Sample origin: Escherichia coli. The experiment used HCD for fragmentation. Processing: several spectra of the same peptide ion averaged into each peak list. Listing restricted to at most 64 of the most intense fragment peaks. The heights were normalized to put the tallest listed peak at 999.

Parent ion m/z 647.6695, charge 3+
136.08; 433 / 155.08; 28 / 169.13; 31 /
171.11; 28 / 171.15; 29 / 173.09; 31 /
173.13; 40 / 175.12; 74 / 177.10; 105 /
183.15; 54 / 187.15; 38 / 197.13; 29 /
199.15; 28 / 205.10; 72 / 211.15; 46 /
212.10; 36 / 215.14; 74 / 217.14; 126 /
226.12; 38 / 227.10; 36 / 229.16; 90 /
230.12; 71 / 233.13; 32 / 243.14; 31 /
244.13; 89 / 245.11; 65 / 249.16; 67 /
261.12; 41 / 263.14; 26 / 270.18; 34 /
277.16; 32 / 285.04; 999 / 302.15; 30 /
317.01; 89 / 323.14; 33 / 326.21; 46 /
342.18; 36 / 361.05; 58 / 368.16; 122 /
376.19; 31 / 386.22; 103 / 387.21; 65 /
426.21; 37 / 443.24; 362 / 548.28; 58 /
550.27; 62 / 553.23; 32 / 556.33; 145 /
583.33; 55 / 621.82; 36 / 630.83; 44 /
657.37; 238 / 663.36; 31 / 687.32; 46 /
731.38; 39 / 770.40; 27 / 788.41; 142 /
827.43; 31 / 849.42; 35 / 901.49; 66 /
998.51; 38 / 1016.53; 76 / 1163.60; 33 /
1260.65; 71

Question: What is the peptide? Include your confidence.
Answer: GFYISIPFDLMTIGPNR, 0.99

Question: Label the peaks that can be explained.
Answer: 136.08 (Y immonium); 155.08 (int(GP)); 171.11 (int(IG)); 175.12 (y1); 177.10 (a2); 183.15 (int(IP-CO)); 187.15 (int(TI-CO)); 197.13 (int(TI-H2O)); 205.10 (b2); 211.15 (int(IP)); 212.10 (int(PN)); 215.14 (int(TI)); 249.16 (int(YI-CO)); 277.16 (int(YI)); 368.16 (b3); 376.19 (int(FDL)); 386.22 (y3); 426.21 (y4-NH3); 443.24 (y4); 550.27 (b5-H2O); 556.33 (y5); 621.82 (y11-H2O^2); 630.83 (y11^2); 657.37 (y6); 663.36 (b6-H2O); 770.40 (y7-H2O); 788.41 (y7); 901.49 (y8); 998.51 (y9-H2O); 1016.53 (y9); 1163.60 (y10); 1260.65 (y11)